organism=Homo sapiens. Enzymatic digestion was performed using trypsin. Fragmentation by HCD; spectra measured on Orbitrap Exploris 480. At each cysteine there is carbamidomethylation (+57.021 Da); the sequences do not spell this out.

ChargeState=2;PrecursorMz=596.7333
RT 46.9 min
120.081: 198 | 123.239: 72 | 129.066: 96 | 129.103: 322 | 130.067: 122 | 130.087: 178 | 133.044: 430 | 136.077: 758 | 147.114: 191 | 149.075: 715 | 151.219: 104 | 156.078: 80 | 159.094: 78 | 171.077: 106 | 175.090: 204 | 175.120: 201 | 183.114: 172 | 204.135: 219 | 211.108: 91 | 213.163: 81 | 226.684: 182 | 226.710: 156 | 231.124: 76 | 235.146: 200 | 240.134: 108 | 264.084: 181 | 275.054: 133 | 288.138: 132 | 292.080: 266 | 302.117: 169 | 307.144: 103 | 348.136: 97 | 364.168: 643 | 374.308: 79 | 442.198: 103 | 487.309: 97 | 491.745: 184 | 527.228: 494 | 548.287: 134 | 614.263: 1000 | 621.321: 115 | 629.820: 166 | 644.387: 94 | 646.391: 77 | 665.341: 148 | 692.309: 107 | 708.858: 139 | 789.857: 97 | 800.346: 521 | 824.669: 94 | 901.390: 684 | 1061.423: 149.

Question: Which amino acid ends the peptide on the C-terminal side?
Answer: Lysine, K.

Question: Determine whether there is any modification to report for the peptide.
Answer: No, there is none to report.

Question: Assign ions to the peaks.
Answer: 147.114 y1, 204.135 y2, 364.168 y3, 527.228 y4, 614.263 y5, 800.346 y6, 901.390 y7, 1061.423 y8, 292.080 b2, 129.103 y1-H2O, 130.087 y1-NH3, 442.198 y7-H2O²⁺, 264.084 a2, 288.138 internal TW, 133.044 imm(C(cam)), 136.077 imm(Y), 159.094 imm(W)

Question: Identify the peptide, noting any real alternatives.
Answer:
#1 MCTWSYCGK, 0.99

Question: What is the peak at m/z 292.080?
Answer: The peak at m/z 292.080 comes from b2, that is, the first 2 residues (MC), charge 1+.

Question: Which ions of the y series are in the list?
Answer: y1, y2, y3, y4, y5, y6, y7 and y8.